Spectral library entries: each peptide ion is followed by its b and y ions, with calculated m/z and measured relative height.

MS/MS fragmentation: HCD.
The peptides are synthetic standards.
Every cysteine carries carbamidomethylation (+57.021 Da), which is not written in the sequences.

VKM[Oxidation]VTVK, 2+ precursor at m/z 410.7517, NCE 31
147.11 64 y1
228.17 28 b2
246.18 18 y2
288.16 3 b5(2+)
347.23 26 y3
361.22 81 y6(2+)
375.21 12 b3
446.30 23 y4
474.27 4 b4
575.32 22 b5
593.33 100 y5
674.39 5 b6
721.43 46 y6

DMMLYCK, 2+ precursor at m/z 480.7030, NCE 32
147.11 11 y1
247.07 62 b2
307.14 100 y2
357.67 1 y5(2+)
378.12 10 b3
470.21 82 y3
491.20 1 b4
583.29 66 y4
714.33 79 y5
845.37 1 y6

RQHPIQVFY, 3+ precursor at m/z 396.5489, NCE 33
182.08 50 y1
211.62 3 b3(2+)
260.14 10 b4(2+)
285.17 3 b2
316.68 30 b5(2+)
329.15 4 y2
380.71 100 b6(2+)
422.23 80 b3
430.25 6 b7(2+)
519.28 2 b4
632.36 43 b5
760.42 22 b6
859.49 4 b7

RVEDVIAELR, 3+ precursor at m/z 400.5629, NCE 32
175.12 16 y1
244.65 1 y4(2+)
256.18 2 b2
288.20 30 y2
301.19 1 y5(2+)
385.22 5 b3
417.25 13 y3
488.28 57 y4
500.25 100 b4
599.31 40 b5
601.37 14 y5
700.44 1 y6
712.40 4 b6
783.44 1 b7

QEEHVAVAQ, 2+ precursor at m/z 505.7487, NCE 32
147.08 100 y1
218.11 58 y2
258.11 2 b2
262.61 1 b4(2+)
312.14 5 b5(2+)
317.18 2 y3
347.66 13 b6(2+)
387.15 3 b3
397.20 3 b7(2+)
432.71 1 b8(2+)
487.29 1 y5
524.21 16 b4
623.28 20 b5
694.32 40 b6
753.39 1 y7
793.38 20 b7
864.42 9 b8
882.43 1 y8

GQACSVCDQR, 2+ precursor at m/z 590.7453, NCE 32
175.12 19 y1
186.09 84 b2
257.12 23 b3
303.18 52 y2
578.24 47 y4
764.34 90 y6
924.37 70 y7
995.40 100 y8